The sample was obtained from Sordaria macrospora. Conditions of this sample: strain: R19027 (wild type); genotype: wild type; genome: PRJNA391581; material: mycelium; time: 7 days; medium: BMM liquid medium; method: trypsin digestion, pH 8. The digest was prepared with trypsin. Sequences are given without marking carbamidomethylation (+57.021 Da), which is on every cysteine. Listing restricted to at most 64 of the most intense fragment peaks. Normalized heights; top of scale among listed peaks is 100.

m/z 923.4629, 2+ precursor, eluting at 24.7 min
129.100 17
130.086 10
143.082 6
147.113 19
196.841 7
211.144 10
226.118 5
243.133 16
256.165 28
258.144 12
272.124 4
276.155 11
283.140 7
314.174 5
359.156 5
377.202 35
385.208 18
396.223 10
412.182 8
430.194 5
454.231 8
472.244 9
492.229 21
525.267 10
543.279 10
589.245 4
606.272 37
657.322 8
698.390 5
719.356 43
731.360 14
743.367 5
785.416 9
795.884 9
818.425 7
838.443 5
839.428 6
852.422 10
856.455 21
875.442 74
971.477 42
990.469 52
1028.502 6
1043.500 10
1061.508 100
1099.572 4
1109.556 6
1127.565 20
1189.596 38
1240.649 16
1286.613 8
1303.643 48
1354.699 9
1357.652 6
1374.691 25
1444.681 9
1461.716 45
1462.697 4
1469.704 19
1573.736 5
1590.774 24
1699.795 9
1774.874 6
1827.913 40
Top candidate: AAIESANKADGVLNDTEK [0.99]
Molecular formula: C76H128N22O31
Calculated monoisotopic mass: 1844.9116 Da
Mass error: -0.2 ppm
Source protein: Iron-sulfur cluster biogenesis chaperone, mitochondrial (SMACR_03781, A0A8S8ZHR6)
Position in protein: 569-586
Order taken from the database: none
What each peak is: 147.113: y1 +K, 276.155: y2 +E, 377.202: y3 +T, 492.229: y4 +D, 606.272: y5 +N, 719.356: y6 +L, 818.425: y7 +V, 875.442: y8 +G, 990.469: y9 +D, 1061.508: y10 +A, 1189.596: y11 +K, 1303.643: y12 +N, 1374.691: y13 +A, 1461.716: y14 +S, 731.360: y14^2, 1590.774: y15 +E, 795.884: y15^2, 852.422: y16^2 +I, 1774.874: y17 +A, 143.082: b2 +AA, 256.165: b3 +I, 385.208: b4 +E, 472.244: b5 +S, 543.279: b6 +A, 657.322: b7 +N, 785.416: b8 +K, 856.455: b9 +A, 971.477: b10 +D, 1028.502: b11 +G, 1127.565: b12 +V, 1240.649: b13 +L, 1354.699: b14 +N, 1469.704: b15 +D, 1699.795: b17 +TE, 130.086: y1-NH3, 258.144: y2-H2O, 589.245: y5-NH3, 1043.500: y10-H2O, 1286.613: y12-NH3, 1357.652: y13-NH3, 1444.681: y14-NH3, 1573.736: y15-NH3, 454.231: b5-H2O, 525.267: b6-H2O, 838.443: b9-H2O, 839.428: b9-NH3, 1109.556: b12-H2O, 1099.572: a12, 243.133: internal IE, 272.124: internal DGV